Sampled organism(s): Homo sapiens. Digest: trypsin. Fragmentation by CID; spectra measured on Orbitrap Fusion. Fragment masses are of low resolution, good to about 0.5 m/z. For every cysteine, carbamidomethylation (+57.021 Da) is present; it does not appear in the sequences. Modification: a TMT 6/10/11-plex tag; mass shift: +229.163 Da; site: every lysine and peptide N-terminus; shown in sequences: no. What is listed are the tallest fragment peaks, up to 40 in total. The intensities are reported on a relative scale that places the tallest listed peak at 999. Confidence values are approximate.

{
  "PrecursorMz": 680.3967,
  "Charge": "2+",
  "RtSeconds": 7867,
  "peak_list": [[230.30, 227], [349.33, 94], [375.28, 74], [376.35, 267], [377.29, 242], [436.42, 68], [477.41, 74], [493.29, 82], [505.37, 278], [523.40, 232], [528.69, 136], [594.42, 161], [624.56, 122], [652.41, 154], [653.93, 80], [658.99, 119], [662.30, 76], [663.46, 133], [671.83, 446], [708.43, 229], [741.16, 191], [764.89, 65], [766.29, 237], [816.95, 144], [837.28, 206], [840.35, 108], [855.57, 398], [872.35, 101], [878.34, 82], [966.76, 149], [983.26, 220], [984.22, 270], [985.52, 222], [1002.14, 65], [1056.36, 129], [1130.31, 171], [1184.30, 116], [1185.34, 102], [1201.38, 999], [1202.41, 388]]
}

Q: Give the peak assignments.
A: y1+ +K (376.35); y2+ +F (523.40); y3+ +A (594.42); y4+ +N (708.43); y5+ +F (855.57); b1+ +F (377.29); b2+ +Q (505.37); b3+ +F (652.41); a1+ (349.33); a2+ (477.41); precursor-H2O++ (671.83)

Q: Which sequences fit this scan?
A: FQFNAFK
Reliability: 99%

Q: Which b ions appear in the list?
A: b1, b2 and b3.

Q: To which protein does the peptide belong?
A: CUB and zona pellucida-like domain-containing protein 1 (CUZD1, Q86UP6), residues 480 to 486.